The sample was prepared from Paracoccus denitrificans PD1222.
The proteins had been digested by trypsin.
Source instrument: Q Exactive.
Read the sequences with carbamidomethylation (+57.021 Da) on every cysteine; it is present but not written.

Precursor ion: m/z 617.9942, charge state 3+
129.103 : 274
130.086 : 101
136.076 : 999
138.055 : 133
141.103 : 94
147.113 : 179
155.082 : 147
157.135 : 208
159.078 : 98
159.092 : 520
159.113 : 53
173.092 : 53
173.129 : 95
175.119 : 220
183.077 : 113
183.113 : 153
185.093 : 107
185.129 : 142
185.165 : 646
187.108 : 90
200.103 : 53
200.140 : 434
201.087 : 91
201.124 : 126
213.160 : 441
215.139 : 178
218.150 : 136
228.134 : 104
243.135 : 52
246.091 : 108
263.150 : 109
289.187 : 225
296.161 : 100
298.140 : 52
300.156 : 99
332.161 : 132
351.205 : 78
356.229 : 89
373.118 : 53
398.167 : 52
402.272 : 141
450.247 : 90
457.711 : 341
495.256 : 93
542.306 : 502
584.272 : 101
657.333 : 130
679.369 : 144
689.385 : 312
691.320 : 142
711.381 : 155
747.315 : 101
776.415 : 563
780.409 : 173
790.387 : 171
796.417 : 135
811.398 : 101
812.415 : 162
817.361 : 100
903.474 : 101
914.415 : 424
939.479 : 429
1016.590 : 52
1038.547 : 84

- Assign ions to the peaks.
  - 147.11: y1 +K
- 218.15: y2 +A
- 289.19: y3 +A
- 402.27: y4 +L
- 689.39: y7 +ASE
- 776.42: y8 +S
- 939.48: y9 +Y
- 1038.55: y10 +V
- 213.16: b2 +VI
- 129.10: y1-18
- 130.09: y1-17
- 200.14: y2-18
- 201.12: y2-17
- 796.42: b9-18
- 185.17: a2
- 200.10: internal-AGA
- 136.08: imm. Y

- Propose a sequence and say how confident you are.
  VIVSEAGASVYSASELAAK - near certain

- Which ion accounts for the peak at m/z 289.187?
  Ion: y3. m/z: 289.187. Corresponds to the last 3 residues (AAK), charge 1+.

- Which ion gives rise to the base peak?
  The peak at m/z 136.076 is imm. Y: the immonium ion of tyrosine.

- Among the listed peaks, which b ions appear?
  b2.